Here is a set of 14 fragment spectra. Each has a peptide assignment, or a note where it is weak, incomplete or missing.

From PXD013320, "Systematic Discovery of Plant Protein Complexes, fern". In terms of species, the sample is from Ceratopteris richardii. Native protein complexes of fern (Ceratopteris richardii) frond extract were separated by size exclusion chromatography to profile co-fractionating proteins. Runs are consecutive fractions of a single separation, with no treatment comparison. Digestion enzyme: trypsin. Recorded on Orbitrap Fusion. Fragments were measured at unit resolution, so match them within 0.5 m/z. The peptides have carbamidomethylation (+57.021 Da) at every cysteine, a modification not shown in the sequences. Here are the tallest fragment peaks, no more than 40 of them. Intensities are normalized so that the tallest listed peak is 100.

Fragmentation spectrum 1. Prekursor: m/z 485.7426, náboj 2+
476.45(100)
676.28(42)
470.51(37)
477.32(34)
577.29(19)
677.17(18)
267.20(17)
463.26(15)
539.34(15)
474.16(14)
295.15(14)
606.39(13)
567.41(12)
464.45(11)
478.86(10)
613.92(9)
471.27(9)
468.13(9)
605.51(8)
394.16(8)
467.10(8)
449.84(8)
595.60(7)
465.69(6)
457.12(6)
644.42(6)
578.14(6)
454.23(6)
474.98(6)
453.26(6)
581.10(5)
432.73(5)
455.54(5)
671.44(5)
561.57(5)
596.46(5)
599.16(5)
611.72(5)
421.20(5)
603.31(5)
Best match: unassigned

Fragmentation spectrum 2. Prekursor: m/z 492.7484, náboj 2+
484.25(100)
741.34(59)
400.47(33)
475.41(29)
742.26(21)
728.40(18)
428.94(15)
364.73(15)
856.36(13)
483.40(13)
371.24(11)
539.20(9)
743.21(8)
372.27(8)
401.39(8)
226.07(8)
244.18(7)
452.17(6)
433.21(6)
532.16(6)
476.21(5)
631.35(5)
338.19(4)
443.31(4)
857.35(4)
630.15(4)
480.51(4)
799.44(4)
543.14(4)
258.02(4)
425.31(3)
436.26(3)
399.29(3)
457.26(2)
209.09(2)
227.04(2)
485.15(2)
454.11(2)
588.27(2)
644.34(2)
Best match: KDPGPWER - 50%
Fragment assignments:
226.07 b2-H2O
244.18 b2
371.24 y6++
428.94 y7++
483.40 parent-H2O++
644.34 y5
741.34 y6
742.26 y6 iso1
856.36 y7
857.35 y7 iso1

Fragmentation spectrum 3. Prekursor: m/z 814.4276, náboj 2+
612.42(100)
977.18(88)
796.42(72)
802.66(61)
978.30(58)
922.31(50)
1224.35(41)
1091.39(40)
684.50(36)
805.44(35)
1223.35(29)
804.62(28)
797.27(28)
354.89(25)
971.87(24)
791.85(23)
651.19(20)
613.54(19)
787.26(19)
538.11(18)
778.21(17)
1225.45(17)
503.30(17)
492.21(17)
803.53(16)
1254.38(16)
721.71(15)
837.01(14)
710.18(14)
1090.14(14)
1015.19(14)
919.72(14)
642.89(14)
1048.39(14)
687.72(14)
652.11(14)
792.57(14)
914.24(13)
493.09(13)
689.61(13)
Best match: unassigned

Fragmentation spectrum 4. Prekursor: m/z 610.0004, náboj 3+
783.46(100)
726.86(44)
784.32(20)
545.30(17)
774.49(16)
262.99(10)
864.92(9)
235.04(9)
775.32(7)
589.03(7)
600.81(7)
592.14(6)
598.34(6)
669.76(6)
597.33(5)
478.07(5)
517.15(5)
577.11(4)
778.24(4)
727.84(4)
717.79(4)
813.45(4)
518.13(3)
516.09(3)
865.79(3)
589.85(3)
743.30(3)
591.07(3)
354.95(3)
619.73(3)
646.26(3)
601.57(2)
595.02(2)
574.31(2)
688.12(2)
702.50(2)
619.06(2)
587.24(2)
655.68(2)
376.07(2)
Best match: VYLNTPTTIAIIDHEK - 90%
Chemical formula: C83H134N20O26
Intensity explained: 55%
Protein match: glucose-6-phosphate 1-epimerase (KP509_24G045200, A0A8T2RUH7)
Fragment assignments:
235.04 a2
262.99 b2
574.31 b5-NH3
726.86 y13++
774.49 y14-H2O++
783.46 y14++
864.92 y15++

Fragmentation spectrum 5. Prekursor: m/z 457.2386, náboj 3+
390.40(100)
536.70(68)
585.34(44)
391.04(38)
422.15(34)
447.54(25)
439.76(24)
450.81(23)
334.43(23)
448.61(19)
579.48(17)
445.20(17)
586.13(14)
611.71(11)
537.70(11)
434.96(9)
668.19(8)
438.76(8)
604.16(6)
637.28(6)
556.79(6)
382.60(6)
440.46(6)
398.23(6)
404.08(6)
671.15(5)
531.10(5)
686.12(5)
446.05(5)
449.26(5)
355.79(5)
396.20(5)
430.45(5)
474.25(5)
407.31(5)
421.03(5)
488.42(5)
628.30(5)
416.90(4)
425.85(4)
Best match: SILMKWYGCLV - 50%
Fragment assignments:
391.04 y3
445.20 b4
446.05 b4 iso1
585.34 y9++

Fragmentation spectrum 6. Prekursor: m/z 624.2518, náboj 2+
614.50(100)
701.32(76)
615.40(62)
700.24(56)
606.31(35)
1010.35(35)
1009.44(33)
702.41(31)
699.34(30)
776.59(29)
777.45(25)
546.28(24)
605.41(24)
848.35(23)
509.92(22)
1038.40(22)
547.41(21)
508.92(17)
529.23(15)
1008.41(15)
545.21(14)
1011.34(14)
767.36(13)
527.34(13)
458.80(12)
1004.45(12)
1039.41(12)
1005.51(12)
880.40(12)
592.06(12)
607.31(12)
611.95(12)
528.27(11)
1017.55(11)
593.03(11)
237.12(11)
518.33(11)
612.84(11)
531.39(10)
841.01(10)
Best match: unidentified

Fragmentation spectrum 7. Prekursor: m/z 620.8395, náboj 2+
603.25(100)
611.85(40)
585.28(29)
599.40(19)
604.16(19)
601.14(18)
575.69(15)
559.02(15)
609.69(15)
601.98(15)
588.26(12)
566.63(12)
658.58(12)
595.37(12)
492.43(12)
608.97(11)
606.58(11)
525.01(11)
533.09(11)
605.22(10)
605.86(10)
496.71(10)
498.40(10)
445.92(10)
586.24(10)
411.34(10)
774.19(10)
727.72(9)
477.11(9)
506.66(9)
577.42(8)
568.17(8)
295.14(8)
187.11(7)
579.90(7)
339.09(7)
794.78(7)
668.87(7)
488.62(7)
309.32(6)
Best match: none found

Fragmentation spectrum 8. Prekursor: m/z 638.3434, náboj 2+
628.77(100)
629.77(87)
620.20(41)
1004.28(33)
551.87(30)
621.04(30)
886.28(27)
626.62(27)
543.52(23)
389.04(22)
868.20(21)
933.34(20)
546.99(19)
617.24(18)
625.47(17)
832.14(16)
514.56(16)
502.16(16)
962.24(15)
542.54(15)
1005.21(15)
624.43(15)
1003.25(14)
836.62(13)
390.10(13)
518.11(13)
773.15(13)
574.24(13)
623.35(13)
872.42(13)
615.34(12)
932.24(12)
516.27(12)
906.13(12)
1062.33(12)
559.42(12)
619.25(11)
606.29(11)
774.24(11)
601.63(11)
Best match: FQNKTNGITPR - 30%
Fragment assignments:
518.11 b4
619.25 b5
773.15 b7-NH3
886.28 y8 or b8-NH3
1004.28 b9
1005.21 b9 iso1

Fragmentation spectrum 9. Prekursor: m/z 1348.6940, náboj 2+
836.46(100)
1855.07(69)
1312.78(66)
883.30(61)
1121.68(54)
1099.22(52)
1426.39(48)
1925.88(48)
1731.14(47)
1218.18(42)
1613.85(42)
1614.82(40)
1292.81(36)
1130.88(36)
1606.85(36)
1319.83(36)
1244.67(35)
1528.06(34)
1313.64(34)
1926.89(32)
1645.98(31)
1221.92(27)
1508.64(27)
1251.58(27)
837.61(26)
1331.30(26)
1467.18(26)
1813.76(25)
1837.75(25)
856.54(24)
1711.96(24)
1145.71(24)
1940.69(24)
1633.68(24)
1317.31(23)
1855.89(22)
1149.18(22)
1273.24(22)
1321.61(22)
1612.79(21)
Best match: LSNLETIALQGNSFSGDLPTFSGLSK - 60%
Fragment assignments:
836.46 y8
837.61 y8 iso1
1121.68 y11
1613.85 y16
1614.82 y16 iso1
1855.07 y18
1855.89 y18 iso1
1925.88 y19
1926.89 y19 iso1

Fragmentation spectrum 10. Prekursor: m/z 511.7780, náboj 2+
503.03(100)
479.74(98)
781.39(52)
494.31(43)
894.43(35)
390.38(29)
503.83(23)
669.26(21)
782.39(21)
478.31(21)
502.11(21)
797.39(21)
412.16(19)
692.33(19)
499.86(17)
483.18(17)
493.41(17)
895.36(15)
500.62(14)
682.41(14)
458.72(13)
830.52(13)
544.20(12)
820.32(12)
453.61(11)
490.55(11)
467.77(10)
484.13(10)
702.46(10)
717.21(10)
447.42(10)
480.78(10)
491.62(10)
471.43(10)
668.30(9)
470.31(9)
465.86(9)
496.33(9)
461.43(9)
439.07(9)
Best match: KILM(ox)MGGTR - 45% or KILMM(ox)GGTR - 35%
Fragment assignments, assuming the first:
390.38 y4
503.03 parent-H2O++
668.30 y6
781.39 y7
782.39 y7 iso1
830.52 b8-H2O
894.43 y8
895.36 y8 iso1

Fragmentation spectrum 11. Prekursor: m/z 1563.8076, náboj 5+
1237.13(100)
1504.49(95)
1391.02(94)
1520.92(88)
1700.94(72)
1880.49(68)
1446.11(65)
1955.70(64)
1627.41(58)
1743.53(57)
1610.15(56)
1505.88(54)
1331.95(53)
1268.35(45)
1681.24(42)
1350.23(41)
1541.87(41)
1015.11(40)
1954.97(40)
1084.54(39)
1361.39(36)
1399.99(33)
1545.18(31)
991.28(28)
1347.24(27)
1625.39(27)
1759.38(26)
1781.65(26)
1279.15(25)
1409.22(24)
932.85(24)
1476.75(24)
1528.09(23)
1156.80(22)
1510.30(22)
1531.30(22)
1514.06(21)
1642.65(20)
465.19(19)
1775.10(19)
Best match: unidentified

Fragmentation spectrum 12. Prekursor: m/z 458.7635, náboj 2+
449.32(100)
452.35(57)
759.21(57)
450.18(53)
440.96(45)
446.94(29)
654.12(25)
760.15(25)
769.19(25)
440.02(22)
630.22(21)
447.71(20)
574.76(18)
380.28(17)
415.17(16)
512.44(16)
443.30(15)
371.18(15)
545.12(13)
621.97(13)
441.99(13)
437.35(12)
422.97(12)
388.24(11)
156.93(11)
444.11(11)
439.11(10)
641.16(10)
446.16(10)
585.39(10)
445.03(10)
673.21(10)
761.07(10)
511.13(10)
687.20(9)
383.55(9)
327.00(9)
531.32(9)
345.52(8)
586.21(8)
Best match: GVEELLQK selected as M+1 - 85%
Chemical formula: C40H70N10O14
Intensity explained: 38%
Fragment assignments:
156.93 b2
371.18 y3-NH3 or y6-H2O++
380.28 y6++
388.24 y3
415.17 b4
449.32 parent-H2O++
630.22 y5
641.16 b6
759.21 y6
760.15 y6 iso1
769.19 b7

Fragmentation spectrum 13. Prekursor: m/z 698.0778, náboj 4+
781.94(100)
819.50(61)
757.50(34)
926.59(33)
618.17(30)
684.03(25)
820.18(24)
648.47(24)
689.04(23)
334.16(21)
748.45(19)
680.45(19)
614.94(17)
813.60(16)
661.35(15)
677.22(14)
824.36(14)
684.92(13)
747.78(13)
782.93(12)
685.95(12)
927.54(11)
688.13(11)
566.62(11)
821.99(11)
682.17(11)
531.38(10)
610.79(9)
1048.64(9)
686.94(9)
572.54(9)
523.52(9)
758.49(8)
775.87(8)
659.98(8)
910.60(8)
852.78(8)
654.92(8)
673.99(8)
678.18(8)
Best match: FWITM(ox)NEPLQFAYAGHGSGEHAPGR - 90%
Chemical formula: C126H177N35O36S
Intensity explained: 52%
Protein match: Beta-glucosidase (KP509_11G082200, A0A8T2TRM4)
Fragment assignments:
334.16 b2
566.62 y12++
618.17 y18+++
648.47 y13++
677.22 b5-H2O
678.18 b5-H2O iso1
684.03 y14++
747.78 b12++
757.50 y15++
781.94 y22+++
819.50 y23+++
926.59 y18++

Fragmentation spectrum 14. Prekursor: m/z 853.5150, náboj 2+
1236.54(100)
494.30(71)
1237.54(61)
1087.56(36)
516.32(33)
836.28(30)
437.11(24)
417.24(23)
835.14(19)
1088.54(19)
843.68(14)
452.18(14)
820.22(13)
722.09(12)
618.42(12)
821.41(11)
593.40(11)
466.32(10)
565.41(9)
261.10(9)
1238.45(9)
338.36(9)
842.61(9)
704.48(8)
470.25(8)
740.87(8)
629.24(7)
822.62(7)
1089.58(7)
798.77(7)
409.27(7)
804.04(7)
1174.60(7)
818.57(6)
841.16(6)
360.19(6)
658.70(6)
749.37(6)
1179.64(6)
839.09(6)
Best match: none found